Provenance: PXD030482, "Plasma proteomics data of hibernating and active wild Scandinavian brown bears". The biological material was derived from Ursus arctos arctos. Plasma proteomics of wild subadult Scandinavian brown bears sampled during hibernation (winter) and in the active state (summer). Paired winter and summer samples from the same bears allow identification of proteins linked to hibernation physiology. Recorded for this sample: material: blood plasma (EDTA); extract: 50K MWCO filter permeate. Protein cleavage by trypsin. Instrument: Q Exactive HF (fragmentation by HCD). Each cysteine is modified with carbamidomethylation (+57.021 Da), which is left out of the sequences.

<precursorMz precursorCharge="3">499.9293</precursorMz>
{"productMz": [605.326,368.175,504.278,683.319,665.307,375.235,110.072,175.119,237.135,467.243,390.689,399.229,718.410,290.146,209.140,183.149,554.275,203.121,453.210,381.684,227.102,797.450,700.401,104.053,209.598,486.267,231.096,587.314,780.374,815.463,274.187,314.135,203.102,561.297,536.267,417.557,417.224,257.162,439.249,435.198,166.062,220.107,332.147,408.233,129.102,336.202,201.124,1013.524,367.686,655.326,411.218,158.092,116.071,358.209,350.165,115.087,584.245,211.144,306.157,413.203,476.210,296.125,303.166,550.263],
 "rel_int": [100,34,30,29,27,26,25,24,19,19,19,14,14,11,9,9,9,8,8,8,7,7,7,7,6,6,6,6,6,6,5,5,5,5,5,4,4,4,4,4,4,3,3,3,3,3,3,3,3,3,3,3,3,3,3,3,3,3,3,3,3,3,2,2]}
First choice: MVHVSEPLTETVR
ID confidence: confident
Not ruled out: none found
Modified residues: none
Calculated mass: 1496.7657 Da
Precursor error: +0.2 ppm
Matched intensity: 89%
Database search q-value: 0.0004
Order not shown by the fragments: M1-H3
Fragment ions:
y1 175.119
y2 274.187
y3 375.235
y4 504.278
y5 605.326
y5++ 303.166
y6 718.410
y7 815.463
y7++ 408.233
b3 368.175
b4 467.243
b5 554.275
b6 683.319
b7 780.374
b7++ 390.689
y1-NH3 158.092
y2-NH3 257.162
y3-NH3 358.209
y4-H2O 486.267
y5-H2O 587.314
y6-H2O 700.401
y7-H2O 797.450
y7-H2O++ 399.229
y9-H2O 1013.524
b3-H2O 350.165
b5-H2O 536.267
b6-H2O 665.307
b7-H2O++ 381.684
a2 203.121
a4 439.249
a6 655.326
int. PL-CO 183.149
int. TV 201.124
int. TE-CO 203.102
int. VH-CO 209.140
int. PL 211.144
int. EP 227.102
int. TE 231.096
int. VH 237.135
int. SEP-H2O 296.125
int. SEP 314.135
int. TET 332.147
int. VHV 336.202
int. VSEP 413.203
int. HVSE 453.210
immonium M 104.053
immonium H 110.072